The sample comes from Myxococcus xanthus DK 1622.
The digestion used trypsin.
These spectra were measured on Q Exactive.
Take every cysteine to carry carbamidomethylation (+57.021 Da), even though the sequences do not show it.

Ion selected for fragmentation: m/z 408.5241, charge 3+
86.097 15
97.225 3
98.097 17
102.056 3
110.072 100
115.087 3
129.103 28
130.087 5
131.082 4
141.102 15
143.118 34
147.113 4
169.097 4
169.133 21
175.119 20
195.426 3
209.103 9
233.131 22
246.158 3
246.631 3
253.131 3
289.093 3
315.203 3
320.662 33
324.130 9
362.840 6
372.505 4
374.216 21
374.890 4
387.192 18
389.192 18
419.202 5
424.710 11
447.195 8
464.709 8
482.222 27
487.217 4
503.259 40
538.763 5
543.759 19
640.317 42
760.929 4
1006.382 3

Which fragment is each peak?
[(86.097, "immonium L/I"), (102.056, "immonium E"), (110.072, "immonium H"), (175.119, "y1+"), (209.103, "internal-AH"), (233.131, "a2+"), (246.158, "y2+"), (320.662, "y5++"), (324.130, "internal-DAH"), (374.216, "y3+"), (387.192, "precursor-CH4SO+++"), (389.192, "y6++"), (424.710, "y7++"), (447.195, "b4+"), (482.222, "y8++"), (503.259, "y4+"), (538.763, "y9++"), (640.317, "y5+")]

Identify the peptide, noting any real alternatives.
M[+15.9949]IDAHHEQAR [99%]